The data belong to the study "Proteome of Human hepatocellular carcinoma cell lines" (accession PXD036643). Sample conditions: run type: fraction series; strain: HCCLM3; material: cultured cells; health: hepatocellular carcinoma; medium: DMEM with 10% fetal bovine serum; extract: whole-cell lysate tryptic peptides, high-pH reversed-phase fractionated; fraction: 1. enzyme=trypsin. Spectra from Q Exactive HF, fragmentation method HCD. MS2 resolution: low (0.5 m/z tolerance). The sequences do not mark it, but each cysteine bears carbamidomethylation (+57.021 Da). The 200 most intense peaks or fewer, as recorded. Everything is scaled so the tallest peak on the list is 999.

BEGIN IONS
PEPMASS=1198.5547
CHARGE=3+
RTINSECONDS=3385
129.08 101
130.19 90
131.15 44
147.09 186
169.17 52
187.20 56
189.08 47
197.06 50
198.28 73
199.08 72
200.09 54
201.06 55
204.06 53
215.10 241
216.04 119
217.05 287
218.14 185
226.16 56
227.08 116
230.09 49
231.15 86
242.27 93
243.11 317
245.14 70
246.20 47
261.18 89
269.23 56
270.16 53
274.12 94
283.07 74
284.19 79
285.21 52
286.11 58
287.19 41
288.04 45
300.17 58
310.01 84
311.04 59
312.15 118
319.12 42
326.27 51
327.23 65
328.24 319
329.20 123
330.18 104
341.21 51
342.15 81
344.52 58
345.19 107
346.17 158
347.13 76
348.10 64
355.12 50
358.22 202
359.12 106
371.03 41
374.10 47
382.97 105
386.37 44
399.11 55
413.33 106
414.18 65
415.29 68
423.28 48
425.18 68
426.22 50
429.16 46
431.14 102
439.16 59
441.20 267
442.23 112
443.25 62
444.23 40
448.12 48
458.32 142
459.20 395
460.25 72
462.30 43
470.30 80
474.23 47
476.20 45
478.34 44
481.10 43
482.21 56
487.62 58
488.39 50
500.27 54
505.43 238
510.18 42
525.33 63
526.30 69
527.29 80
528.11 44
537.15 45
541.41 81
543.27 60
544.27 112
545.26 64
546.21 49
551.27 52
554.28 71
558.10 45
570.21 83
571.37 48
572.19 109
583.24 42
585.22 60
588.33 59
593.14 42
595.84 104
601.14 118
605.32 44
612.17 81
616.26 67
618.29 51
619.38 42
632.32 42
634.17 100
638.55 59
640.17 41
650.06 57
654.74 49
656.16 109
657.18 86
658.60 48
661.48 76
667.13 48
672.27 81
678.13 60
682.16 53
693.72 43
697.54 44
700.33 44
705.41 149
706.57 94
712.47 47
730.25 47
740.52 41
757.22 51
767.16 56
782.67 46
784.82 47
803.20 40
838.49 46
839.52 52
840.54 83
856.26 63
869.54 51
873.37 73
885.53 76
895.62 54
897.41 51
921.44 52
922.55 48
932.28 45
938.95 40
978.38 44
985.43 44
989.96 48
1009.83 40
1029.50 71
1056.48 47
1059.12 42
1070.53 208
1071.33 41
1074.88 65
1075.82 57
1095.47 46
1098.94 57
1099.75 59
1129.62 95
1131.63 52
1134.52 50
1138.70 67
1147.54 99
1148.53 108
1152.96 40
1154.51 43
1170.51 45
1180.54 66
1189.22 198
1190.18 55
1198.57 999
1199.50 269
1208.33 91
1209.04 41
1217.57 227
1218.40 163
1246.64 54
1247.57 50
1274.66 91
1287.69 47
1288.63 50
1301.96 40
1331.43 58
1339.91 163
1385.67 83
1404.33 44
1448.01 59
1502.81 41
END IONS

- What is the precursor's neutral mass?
  3592.642 Da, obtained as 3 × (m/z − 1.00728).

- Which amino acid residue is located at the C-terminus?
  K = lysine.

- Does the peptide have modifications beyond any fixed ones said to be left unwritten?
  No.

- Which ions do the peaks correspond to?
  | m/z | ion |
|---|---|
| 147.09 | y1 |
| 218.14 | y2 |
| 505.43 | y5 |
| 705.41 | y7 |
| 921.44 | y9 |
| 1147.54 | y11 |
| 1246.64 | y12 |
| 1138.70 | y21^2 |
| 1189.22 | y22^2 |
| 1339.91 | y25^2 |
| 1404.33 | y26^2 |
| 243.11 | b2 |
| 358.22 | b3 |
| 459.20 | b4 |
| 572.19 | b5 |
| 700.33 | b6 |
| 129.08 | y1-18 |
| 616.26 | y6-18 |
| 1385.67 | y13-17 |
| 441.20 | b4-18 |
| 554.28 | b5-18 |
| 1029.50 | b9-18 |
| 215.10 | a2 |
| 431.14 | y4-17 or a4 |
| 634.17 | y6 or y18-18^3 |
| 1217.57 | b11 or y23^2 |
| 460.25 | b4 13C |
| 1247.57 | y12 13C |

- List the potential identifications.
  IEDTIQSEMLGTQETEVEASRVPESEAEGTEAK
Confidence in the match: almost certain

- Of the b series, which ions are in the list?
  b2, b3, b4, b5 and b6.

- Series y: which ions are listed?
  y1, y2, y5, y7, y9, y11, y12, y21, y22, y25 and y26.

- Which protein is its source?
  EH domain-binding protein 1-like protein 1 (EHBP1L1, Q8N3D4), residues 690 to 722.